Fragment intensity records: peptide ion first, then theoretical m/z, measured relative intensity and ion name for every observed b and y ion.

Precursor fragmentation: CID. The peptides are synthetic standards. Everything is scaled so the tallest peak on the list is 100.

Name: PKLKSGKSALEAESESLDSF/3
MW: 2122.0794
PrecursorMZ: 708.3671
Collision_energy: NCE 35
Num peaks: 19
253.118 6 y2
368.145 2 y3
505.821 2 b10^2
568.261 2 y5
570.343 6 b11^2
605.861 5 b12^2
670.383 12 b13^2
697.304 3 y6
778.420 21 b15^2
784.336 2 y7
785.368 1 y15^2
821.936 21 b16^2
878.478 61 b17^2
892.931 1 y17^2
913.379 2 y8
935.991 100 b18^2
949.473 5 y18^2
979.507 64 b19^2
984.416 1 y9

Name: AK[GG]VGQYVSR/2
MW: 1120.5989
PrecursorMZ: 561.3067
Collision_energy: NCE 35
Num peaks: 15
175.119 2 y1
262.151 13 y2
314.182 23 b2
361.219 7 y3
413.251 38 b3
470.272 3 b4
524.283 15 y4
525.788 11 y8^2
598.331 6 b5
652.341 6 y5
709.363 80 y6
761.394 4 b6
808.431 100 y7
860.462 11 b7
947.495 3 b8

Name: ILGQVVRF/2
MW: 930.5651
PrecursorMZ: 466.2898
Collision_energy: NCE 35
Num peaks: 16
166.086 6 y1
227.175 30 b2
284.197 3 b3
322.187 14 y2
353.206 2 y6^2
383.750 26 b7^2
409.748 8 y7^2
412.255 7 b4
421.256 18 y3
511.324 7 b5
520.324 17 y4
610.392 7 b6
648.383 5 y5
705.404 100 y6
766.493 6 b7
818.488 7 y7

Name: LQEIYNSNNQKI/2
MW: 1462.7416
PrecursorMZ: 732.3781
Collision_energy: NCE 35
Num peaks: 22
242.150 22 b2
260.197 8 y2
371.193 43 b3
388.255 5 y3
484.277 29 b4
502.298 13 y4
547.285 1 y9^2
611.807 2 y10^2
616.341 15 y5
647.340 21 b5
666.831 16 b11^2
675.836 11 y11^2
703.373 32 y6
761.383 14 b6
817.416 57 y7
848.415 5 b7
962.458 10 b8
980.480 100 y8
1076.501 11 b9
1093.564 39 y9
1204.559 28 b10
1222.606 75 y10

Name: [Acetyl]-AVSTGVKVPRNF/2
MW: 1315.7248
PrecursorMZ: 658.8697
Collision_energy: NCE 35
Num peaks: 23
213.123 5 b2
300.155 6 b3
380.727 1 y6^2
401.203 2 b4
436.230 3 y3
441.258 9 b9^2
458.225 17 b5
458.772 9 y8^2
509.296 12 y9^2
519.309 10 b10^2
533.283 100 y4
552.812 35 y10^2
557.293 17 b6
576.330 13 b11^2
602.346 23 y11^2
632.352 47 y5
685.388 1 b7
760.446 55 y6
784.456 46 b8
859.515 13 y7
916.536 28 y8
1017.584 9 y9
1104.616 8 y10